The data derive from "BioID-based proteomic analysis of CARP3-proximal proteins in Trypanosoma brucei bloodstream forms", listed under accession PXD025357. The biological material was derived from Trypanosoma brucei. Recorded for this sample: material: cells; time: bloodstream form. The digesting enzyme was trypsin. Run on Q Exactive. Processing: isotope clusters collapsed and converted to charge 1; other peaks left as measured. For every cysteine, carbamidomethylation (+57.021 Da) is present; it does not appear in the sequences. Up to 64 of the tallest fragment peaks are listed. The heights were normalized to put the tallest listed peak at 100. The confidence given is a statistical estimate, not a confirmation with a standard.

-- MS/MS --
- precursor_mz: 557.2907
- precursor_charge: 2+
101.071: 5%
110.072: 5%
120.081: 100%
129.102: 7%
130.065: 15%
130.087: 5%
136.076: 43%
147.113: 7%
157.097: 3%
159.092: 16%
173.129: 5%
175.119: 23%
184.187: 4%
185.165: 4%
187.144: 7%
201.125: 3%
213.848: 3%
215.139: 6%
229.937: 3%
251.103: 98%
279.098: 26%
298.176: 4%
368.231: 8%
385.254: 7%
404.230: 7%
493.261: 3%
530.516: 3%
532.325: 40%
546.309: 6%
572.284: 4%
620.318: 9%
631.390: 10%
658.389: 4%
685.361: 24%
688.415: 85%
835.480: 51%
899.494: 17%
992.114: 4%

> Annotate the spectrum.
- y1 +R, 175.12
- y3 +PL, 385.25
- y4 +F, 532.33
- y5 +V, 631.39
- y6 +G, 688.42
- y7 +F, 835.48
- b2 +DY, 279.10
- y3-NH3, 368.23
- a2, 251.10
- internal GV-CO, 129.10
- internal GV, 157.10
- imm F, 120.08
- imm Y, 136.08

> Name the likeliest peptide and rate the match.
DYFGVFPLR (prob. 99%)

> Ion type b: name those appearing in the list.
b2.